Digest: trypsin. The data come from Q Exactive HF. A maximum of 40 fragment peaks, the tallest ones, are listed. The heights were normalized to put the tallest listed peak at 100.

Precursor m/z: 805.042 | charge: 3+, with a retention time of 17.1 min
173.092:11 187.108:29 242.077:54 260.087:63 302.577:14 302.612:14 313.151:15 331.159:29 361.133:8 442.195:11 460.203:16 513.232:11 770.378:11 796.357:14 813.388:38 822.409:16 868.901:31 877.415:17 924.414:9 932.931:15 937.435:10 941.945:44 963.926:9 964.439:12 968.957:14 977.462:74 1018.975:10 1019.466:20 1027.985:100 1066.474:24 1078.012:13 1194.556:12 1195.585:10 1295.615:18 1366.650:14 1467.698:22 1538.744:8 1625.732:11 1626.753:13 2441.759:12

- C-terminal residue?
  Lysine, i.e. K.

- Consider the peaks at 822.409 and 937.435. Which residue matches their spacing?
  The residue mass of aspartate (D) is 115.027, which matches the gap of 115.026.

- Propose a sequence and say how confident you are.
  {"GSDVTAEQSATATKEDNERFEK": "very strong, 99%"}

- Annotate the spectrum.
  [(173.092, "int. TA"), (242.077, "b3-H2O"), (260.087, "b3"), (331.159, "int. SATA"), (442.195, "b5-H2O"), (460.203, "b5"), (513.232, "b6-H2O"), (796.357, "b16 2+"), (813.388, "y14 2+"), (822.409, "y6"), (868.901, "y15-NH3 2+"), (877.415, "y15 2+"), (932.931, "y16-H2O 2+"), (937.435, "y7"), (941.945, "y16 2+"), (968.957, "y17-NH3 2+"), (977.462, "y17 2+"), (1018.975, "y18-H2O 2+"), (1019.466, "y18-NH3 2+"), (1027.985, "y18 2+"), (1066.474, "y8"), (1194.556, "y9"), (1295.615, "y10"), (1366.650, "y11"), (1467.698, "y12"), (1538.744, "y13")]

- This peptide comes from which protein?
  BSD domain-containing protein (ASPBRDRAFT_278438, A0A1L9UCQ2), residues 249 to 270.